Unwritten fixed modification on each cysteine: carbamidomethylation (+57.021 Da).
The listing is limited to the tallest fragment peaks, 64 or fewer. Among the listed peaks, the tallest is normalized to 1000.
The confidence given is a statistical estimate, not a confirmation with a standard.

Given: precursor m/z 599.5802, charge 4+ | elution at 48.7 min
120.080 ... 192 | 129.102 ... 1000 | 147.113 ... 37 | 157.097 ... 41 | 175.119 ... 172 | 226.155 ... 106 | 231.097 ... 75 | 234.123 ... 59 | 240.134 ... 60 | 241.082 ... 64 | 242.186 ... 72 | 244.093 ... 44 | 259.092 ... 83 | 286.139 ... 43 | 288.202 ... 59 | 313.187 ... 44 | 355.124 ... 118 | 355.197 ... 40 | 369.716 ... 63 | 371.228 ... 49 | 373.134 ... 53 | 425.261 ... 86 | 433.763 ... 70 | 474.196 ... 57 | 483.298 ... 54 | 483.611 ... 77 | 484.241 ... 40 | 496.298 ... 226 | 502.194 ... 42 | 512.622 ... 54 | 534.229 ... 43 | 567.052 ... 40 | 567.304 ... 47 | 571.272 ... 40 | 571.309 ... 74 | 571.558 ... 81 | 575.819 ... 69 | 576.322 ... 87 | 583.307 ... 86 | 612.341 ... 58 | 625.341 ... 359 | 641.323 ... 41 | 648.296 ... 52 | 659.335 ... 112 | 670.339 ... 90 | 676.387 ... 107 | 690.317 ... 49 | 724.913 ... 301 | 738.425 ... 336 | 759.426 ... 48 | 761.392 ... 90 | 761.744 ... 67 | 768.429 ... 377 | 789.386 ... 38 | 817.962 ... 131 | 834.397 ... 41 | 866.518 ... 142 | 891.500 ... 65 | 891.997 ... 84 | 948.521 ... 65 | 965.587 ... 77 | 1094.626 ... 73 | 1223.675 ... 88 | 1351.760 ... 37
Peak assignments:
- y1 +R, 175.119
- y2 +I, 288.202
- y3 +H, 425.261
- y4 +A, 496.298
- y5 +E, 625.341
- y6 +L, 738.425
- y6++, 369.716
- y7 +K, 866.518
- y7++, 433.763
- y8 +V, 965.587
- y8++, 483.298
- y9 +E, 1094.626
- y10 +E, 1223.675
- y10++, 612.341
- y11 +K, 1351.760
- y11++, 676.387
- y12++ +P, 724.913
- y12+++, 483.611
- y13++ +S, 768.429
- y13+++, 512.622
- y14++ +V, 817.962
- y15++ +F, 891.500
- y16++ +N, 948.521
- y19++++ +KEE, 571.309
- b2 +IK, 242.186
- b3 +E, 371.228
- y13-H2O++, 759.426
- int(PK), 226.155
- int(EE-CO), 231.097
- int(EE-H2O), 241.082
- int(EN), 244.093
- int(EE), 259.092
- int(SPK), 313.187
- int(EEN-H2O), 355.124
- int(PKE), 355.197
- int(EEN), 373.134
- int(PKEE), 484.241
- int(PKEEV), 583.307
- immonium F, 120.080
- y19++++ 13C, 571.558
- y15++ 13C, 891.997
Candidates:
1. IKEENFVSPKEEVKLEAHIR [very strong]
Molecular formula: C107H175N29O33; Matched intensity: 66%; Source protein: Insulin-like growth factor 2 mRNA-binding protein 3 (IGF2BP3, O00425)

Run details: The material is from Homo sapiens. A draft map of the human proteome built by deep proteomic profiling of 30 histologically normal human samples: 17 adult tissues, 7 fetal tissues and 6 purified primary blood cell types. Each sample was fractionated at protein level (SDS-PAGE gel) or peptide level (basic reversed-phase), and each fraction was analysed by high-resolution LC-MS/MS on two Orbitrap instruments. Experimental condition: clinical group: histologically normal; time: fetal; material: liver; extract: basic reversed-phase peptide fractionation; method: basic reversed-phase fractionation, LTQ Orbitrap Elite; fraction: 18. The digest was prepared with trypsin. Fragmentation | HCD.